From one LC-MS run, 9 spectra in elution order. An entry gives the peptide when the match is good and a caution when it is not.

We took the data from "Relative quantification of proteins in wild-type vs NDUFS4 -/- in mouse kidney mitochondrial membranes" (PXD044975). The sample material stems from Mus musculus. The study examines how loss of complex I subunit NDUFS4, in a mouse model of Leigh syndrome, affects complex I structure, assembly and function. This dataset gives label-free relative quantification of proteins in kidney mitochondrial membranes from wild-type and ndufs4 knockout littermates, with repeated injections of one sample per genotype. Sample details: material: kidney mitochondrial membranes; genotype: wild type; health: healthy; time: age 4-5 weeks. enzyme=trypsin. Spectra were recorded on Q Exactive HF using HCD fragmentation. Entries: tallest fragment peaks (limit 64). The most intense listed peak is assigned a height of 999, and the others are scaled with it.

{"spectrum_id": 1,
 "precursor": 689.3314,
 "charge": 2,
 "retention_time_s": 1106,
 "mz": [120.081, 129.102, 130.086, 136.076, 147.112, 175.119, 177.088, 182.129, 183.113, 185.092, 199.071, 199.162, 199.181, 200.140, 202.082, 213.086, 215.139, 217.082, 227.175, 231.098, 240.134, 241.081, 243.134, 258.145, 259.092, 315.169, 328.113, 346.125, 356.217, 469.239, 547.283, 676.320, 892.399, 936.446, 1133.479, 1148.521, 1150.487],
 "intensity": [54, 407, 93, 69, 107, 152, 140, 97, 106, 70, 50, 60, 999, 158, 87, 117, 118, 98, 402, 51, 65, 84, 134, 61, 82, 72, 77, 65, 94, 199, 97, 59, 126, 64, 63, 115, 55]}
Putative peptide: none found

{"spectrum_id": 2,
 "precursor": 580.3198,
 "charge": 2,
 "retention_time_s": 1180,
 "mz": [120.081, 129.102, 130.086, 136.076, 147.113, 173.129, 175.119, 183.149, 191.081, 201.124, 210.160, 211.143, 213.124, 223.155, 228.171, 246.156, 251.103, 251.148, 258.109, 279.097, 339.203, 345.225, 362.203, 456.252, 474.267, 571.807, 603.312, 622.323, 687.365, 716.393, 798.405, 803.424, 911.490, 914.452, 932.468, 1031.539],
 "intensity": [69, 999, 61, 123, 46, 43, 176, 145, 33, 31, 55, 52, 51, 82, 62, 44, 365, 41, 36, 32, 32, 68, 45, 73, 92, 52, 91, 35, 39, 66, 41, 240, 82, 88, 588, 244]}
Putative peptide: KVESLEEVAR
Reliability: 99%
Other possibilities: nothing close
Molecular formula: C49H86N14O18 | Calculated mass: 1158.6245 Da | Error: +0.5 ppm | From protein: D-amino-acid oxidase (Dao, P18894) | Residues: 162-171 | Stretches of unproven order: none
Peak assignments: y1 at 175.12 | y2 at 246.16 | y3 at 345.23 | y4 at 474.27 | y5 at 603.31 | y6 at 716.39 | y7 at 803.42 | y8 at 932.47 | y9 at 1031.54 | b2 at 228.17 | y4-H2O at 456.25 | y8-H2O at 914.45 | b2-H2O at 210.16 | b2-NH3 at 211.14 | b3-H2O at 339.20 | precursor-NH3++ at 571.81 | internal SL-CO at 173.13 | internal SL at 201.12

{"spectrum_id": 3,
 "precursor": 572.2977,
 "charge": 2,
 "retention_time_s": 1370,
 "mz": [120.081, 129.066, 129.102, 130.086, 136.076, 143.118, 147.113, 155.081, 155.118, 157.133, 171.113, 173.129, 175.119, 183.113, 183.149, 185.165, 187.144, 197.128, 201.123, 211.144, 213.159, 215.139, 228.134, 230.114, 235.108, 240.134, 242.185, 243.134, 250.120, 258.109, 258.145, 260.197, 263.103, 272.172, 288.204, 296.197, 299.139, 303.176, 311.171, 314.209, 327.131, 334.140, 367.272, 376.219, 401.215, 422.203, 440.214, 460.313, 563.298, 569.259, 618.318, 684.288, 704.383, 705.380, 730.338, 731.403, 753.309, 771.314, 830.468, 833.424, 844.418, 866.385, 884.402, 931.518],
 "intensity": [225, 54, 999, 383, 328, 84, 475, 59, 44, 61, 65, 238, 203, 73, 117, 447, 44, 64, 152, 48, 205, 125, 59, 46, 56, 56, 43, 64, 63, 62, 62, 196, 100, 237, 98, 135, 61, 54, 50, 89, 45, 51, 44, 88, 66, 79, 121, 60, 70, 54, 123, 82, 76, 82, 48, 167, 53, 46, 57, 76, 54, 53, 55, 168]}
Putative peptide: [Gln->pyro-Glu]-QAKEEDSIIK
Reliability: 99%
Other possibilities: nothing close
Molecular formula: C49H82N12O19 | Calculated mass: 1142.5819 Da | Error: -0.9 ppm | Stretches of unproven order: Q1-K3
Peak assignments: y1 at 147.11 | y2 at 260.20 | y4 at 460.31 | y6 at 704.38 | y7 at 833.42 | b3 at 311.17 | b4 at 440.21 | b5 at 569.26 | b6 at 684.29 | b7 at 771.31 | b8 at 884.40 | y1-H2O at 129.10 | y1-NH3 at 130.09 | y2-H2O at 242.19 | b4-H2O at 422.20 | b7-H2O at 753.31 | b8-H2O at 866.39 | a2 at 155.08 | precursor-H2O++ at 563.30
Probable second peptide in the scan: VLTVINQTQK/2 at m/z 572.34, with b2 at 213.16 | b3 at 314.21 | y3 at 376.22 | y5 at 618.32 | y6 at 731.40 | y7 at 830.47 | y8 at 931.52

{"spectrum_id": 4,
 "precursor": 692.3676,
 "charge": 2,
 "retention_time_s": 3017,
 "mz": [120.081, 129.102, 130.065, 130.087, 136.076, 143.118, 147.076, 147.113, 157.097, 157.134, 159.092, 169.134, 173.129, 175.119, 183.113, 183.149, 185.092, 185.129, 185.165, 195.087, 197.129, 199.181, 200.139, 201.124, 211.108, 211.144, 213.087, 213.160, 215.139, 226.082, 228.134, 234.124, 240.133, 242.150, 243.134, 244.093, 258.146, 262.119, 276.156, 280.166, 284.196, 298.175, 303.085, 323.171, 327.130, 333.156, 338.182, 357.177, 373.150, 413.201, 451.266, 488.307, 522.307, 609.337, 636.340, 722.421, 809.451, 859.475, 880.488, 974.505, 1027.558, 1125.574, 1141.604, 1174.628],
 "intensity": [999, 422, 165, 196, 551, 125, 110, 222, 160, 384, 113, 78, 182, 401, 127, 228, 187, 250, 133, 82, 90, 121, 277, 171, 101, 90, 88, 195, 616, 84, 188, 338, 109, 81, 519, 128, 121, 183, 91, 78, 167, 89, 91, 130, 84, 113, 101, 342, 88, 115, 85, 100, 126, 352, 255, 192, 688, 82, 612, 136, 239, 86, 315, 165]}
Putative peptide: LENFASLSALYR
Reliability: 99%
Other possibilities: nothing close
Molecular formula: C63H98N16O19 | Calculated mass: 1382.7194 Da | Error: +0.9 ppm | From protein: Acyl-coenzyme A diphosphatase NUDT19 (Nudt19, P11930) | Residues: 246-257 | Stretches of unproven order: L1-E2
Peak assignments: y1 at 175.12 | y2 at 338.18 | y3 at 451.27 | y4 at 522.31 | y5 at 609.34 | y6 at 722.42 | y7 at 809.45 | y8 at 880.49 | y9 at 1027.56 | y10 at 1141.60 | b2 at 243.13 | b3 at 357.18 | a2 at 215.14 | internal AL-CO at 157.13 | internal SL-CO at 173.13 | internal SL-H2O at 183.11 | internal AL at 185.13 | internal SL at 201.12 | internal EN-H2O at 226.08 | internal NF-CO at 234.12 | internal EN at 244.09 | internal NF at 262.12 | internal NFA at 333.16 | imm. F at 120.08 | imm. Y at 136.08
Probable second peptide in the scan: IPSLDELEVIEK/2 at m/z 692.88, with y1 at 147.11 | b2 at 211.14 | y2 at 276.16 | b3 at 298.18 | y4 at 488.31 | y7 at 859.48 | y8 at 974.51 | y10 at 1174.63

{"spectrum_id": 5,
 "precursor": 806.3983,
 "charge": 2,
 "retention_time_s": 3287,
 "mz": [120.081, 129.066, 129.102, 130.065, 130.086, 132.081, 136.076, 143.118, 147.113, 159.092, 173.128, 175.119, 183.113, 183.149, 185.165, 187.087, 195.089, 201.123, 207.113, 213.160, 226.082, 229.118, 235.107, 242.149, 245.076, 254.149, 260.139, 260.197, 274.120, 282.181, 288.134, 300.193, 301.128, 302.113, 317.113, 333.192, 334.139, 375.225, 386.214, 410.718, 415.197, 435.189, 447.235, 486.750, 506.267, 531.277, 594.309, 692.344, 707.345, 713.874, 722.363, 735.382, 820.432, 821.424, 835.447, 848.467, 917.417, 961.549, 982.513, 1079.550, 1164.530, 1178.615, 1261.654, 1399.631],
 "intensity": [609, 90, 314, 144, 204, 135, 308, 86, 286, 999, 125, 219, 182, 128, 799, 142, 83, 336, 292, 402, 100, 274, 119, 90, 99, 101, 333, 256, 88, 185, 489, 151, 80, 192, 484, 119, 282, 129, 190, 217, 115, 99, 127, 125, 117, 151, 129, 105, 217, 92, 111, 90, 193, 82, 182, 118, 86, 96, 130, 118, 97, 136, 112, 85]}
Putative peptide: LDENSAFLQFNWK
Reliability: 90%
Other possibilities: nothing close
Molecular formula: C75H106N18O22 | Calculated mass: 1610.7729 Da | Error: +5.7 ppm | From protein: Spectrin alpha chain, non-erythrocytic 1 (Sptan1, P16546) | Residues: 1972-1984 | Stretches of unproven order: L1-D2, E3-A6
Peak assignments: y1 at 147.11 | y2 at 333.19 | y3 at 447.24 | y4 at 594.31 | y5 at 722.36 | y6 at 835.45 | y7 at 982.51 | y11++ at 692.34 | b2 at 229.12 | y1-H2O at 129.10 | y1-NH3 at 130.09 | a2 at 201.12 | imm. F at 120.08 | imm. W at 159.09
Probable second peptide in the scan: VLSFTEQNWMDLK/2 at m/z 805.90, with b2 at 213.16 | y2 at 260.20 | b3 at 300.19 | y3 at 375.23 | y4 at 506.27 | y9 at 1164.53

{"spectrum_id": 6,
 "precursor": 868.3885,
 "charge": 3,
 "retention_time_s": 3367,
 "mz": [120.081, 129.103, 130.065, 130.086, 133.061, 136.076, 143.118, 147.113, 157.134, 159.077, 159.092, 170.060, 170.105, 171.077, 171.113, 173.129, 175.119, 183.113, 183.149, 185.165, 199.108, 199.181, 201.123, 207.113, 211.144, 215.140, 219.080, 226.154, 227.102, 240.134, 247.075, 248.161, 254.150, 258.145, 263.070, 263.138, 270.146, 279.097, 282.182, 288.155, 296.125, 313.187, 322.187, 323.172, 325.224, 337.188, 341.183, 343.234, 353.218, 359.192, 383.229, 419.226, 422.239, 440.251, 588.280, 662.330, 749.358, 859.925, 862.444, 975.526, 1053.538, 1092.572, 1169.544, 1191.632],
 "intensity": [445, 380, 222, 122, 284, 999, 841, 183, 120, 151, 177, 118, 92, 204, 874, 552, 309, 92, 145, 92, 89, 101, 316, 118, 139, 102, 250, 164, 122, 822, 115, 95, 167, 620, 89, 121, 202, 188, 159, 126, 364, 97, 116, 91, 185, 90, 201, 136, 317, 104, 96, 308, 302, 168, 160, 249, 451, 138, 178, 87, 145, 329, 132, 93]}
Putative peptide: none found

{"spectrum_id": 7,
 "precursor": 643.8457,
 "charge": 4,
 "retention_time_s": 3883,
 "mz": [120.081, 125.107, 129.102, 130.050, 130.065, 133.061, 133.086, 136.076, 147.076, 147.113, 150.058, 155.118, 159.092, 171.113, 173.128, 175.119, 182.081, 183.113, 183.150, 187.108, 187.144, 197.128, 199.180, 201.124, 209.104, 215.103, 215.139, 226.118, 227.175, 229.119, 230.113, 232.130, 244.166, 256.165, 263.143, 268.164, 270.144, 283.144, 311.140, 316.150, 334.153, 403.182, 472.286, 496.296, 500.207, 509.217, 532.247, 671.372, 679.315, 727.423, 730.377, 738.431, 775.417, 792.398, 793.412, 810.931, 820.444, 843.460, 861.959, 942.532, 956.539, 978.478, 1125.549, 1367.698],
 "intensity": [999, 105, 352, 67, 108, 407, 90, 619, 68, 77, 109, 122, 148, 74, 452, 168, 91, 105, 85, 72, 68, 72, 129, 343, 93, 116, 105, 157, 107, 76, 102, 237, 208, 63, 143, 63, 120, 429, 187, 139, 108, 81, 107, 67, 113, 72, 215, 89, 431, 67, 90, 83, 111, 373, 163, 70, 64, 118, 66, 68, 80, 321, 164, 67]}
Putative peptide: LSSLDVVHAALVNKFWLFGGNER
Reliability: 90%
Other possibilities: nothing close
Molecular formula: C119H182N32O32 | Calculated mass: 2571.3598 Da | Error: -2.4 ppm | From protein: Glycine N-acyltransferase (Glyat, Q91XE0) | Residues: 170-192 | Stretches of unproven order: L1-S2, S3-V12, N13-K14, G19-E22
Peak assignments: y1 at 175.12 | y5 at 532.25 | y6 at 679.32 | y7 at 792.40 | y8 at 978.48 | y9 at 1125.55 | y11 at 1367.70 | b2 at 201.12 | b2-H2O at 183.11 | b3-H2O at 270.14 | a2 at 173.13 | internal AAL at 256.17 | internal SLD at 316.15 | internal SSLD at 403.18 | imm. F at 120.08 | imm. W at 159.09

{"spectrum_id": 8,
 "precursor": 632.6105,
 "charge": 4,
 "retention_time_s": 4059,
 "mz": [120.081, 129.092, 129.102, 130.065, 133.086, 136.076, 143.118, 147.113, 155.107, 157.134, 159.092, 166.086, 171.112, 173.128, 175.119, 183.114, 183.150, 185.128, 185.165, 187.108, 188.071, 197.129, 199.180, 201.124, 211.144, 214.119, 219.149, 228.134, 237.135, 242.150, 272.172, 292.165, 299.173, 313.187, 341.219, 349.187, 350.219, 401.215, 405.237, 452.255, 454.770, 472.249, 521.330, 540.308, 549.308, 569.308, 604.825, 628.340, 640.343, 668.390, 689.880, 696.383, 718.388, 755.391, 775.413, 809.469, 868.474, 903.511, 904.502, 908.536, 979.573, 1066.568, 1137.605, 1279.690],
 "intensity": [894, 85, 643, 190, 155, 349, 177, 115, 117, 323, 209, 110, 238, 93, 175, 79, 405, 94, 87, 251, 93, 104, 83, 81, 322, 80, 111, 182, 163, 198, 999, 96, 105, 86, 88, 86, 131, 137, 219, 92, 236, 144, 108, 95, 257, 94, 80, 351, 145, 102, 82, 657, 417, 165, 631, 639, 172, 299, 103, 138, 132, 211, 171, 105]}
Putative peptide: VHIAGAFIVALGVAAAYKFGVAEPR
Reliability: 99%
Other possibilities: nothing close
Molecular formula: C120H187N31O29 | Calculated mass: 2526.4111 Da | Error: +0.7 ppm | From protein: Cytochrome c oxidase subunit 6C (Cox6c, Q9CPQ1) | Residues: 22-46 | Stretches of unproven order: V1-H2, A4-F7, G20-V21
Peak assignments: y1 at 175.12 | y2 at 272.17 | y3 at 401.22 | y4 at 472.25 | y6 at 628.34 | y7 at 775.41 | y8 at 903.51 | y8++ at 452.26 | y9 at 1066.57 | y10 at 1137.61 | y10++ at 569.31 | y11++ at 604.83 | y12 at 1279.69 | y12++ at 640.34 | y13++ at 689.88 | y14++ at 718.39 | b2 at 237.14 | b3 at 350.22 | b7 at 696.38 | b8 at 809.47 | b8++ at 405.24 | b9 at 908.54 | b9++ at 454.77 | b10 at 979.57 | a7 at 668.39 | internal VA-CO at 143.12 | internal IA-CO at 157.13 | internal VA at 171.11 | internal IA at 185.13 | internal AAA at 214.12 | internal GVA at 228.13 | internal IAG at 242.15 | internal YK at 292.17 | internal GVAA at 299.17 | internal IAGA at 313.19 | internal VALG at 341.22 | imm. F at 120.08 | imm. Y at 136.08

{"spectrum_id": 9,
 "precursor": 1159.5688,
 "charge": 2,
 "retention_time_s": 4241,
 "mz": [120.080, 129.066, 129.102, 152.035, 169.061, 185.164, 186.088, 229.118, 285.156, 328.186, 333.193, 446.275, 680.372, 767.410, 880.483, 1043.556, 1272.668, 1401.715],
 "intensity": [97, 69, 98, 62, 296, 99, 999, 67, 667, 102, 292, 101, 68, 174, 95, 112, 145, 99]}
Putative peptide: GQVIDSSMVEGTAYLSSFLWK
Reliability: 99%
Other possibilities: nothing close
Molecular formula: C105H160N24O33S | Calculated mass: 2317.1300 Da | Error: -3.0 ppm | From protein: Alpha-methylacyl-CoA racemase (Amacr, O09174) | Residues: 176-196 | Stretches of unproven order: G1-Q2, I4-V9, G11-A13, S17-F18, W20-K21
Peak assignments: y2 at 333.19 | y3 at 446.28 | y5 at 680.37 | y6 at 767.41 | y7 at 880.48 | y8 at 1043.56 | y11 at 1272.67 | y12 at 1401.72 | b2 at 186.09 | b3 at 285.16 | y1-H2O at 129.10 | b2-NH3 at 169.06 | internal ID at 229.12 | internal VID at 328.19 | imm. F at 120.08